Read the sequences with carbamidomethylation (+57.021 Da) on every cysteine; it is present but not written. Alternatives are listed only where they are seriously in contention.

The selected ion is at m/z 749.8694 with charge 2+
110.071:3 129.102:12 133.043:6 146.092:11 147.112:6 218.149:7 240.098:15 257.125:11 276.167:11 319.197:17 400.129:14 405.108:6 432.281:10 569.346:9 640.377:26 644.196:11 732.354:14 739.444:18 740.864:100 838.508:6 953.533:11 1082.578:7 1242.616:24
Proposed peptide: QQCEDVVAHLTAK - 99%
PTMs: only the fixed ones | Intensity explained: 90% | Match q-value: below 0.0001 | Protein: ATP-dependent RNA helicase, specific for 23S rRNA (dbpA, Q88D75) | Neutral mass: 1497.724 Da | Order not shown by the fragments: none
Marked peaks: y1 +K (147.11); y2 +A (218.15); y3 +T (319.20); y4 +L (432.28); y5 +H (569.35); y6 +A (640.38); y7 +V (739.44); y8 +V (838.51); y9 +D (953.53); y10 +E (1082.58); y11 +C (1242.62); b2 +QQ (257.13); y1-H2O (129.10); b2-NH3 (240.10); b3-NH3 (400.13); b5-NH3 (644.20); precursor-H2O++ (740.86); internal CED (405.11); Imm-H (110.07); Imm-C(cam) (133.04)

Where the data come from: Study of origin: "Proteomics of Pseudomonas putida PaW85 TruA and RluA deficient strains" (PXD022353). Source species: Pseudomonas putida KT2440. The sample: strain: PaW85 (KT2440 isogenic); material: whole cells; genotype: rluA deletion; medium: M9 glucose + casamino acids; time: mid-log phase. Protease used: trypsin. The measurements were made on LTQ Orbitrap XL.